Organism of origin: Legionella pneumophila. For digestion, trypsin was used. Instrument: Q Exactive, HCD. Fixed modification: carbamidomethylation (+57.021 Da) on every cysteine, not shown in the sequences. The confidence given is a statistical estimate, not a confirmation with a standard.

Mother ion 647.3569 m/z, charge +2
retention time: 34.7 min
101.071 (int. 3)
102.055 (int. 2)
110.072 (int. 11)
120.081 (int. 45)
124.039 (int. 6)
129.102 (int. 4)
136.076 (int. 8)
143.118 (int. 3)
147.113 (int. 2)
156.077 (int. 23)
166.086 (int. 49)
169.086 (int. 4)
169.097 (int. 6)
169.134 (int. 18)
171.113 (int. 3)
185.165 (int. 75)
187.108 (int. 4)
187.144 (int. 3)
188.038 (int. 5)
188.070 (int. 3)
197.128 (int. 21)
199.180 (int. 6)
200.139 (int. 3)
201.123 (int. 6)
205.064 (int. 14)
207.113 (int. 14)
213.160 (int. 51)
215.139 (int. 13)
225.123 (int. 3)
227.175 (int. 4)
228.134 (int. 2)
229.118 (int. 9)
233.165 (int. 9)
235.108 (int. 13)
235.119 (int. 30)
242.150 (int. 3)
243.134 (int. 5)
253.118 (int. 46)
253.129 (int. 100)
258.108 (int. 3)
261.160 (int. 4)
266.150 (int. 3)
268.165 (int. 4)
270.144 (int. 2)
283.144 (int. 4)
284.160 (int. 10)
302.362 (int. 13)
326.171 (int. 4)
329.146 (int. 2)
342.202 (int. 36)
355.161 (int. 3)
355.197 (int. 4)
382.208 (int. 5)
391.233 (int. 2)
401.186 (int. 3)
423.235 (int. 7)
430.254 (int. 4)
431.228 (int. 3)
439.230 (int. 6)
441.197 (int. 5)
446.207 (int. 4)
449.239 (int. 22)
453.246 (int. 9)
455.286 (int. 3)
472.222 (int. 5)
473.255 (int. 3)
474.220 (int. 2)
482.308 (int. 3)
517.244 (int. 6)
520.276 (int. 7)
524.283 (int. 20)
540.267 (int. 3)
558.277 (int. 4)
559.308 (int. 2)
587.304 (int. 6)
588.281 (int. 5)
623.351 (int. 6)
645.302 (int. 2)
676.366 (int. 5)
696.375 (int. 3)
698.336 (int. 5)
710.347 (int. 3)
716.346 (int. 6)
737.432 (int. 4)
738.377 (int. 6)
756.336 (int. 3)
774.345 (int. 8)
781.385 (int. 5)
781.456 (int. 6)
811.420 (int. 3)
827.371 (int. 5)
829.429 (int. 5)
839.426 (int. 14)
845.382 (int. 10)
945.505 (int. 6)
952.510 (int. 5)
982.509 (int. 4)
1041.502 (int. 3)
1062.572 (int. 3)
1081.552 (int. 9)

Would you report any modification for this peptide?
No, none.

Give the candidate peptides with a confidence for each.
IVEITDVTGIPH 99%

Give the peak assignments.
* 102.06 = immonium E
* 110.07 = immonium H
* 156.08 = y1+
* 185.17 = a2+
* 213.16 = b2+
* 235.12 = y2-H2O+
* 253.13 = y2+
* 268.17 = internal GIP
* 342.20 = b3+
* 423.24 = y4+
* 455.29 = b4+
* 524.28 = y5+
* 623.35 = y6+
* 738.38 = y7+
* 839.43 = y8+
* 952.51 = y9+
* 1081.55 = y10+

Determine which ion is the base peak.
What appears at m/z 253.129 is y2+, namely the last 2 residues (PH), charge 1+.

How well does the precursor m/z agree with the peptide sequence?
With a calculated m/z of 647.3561, the error comes to +1.3 ppm.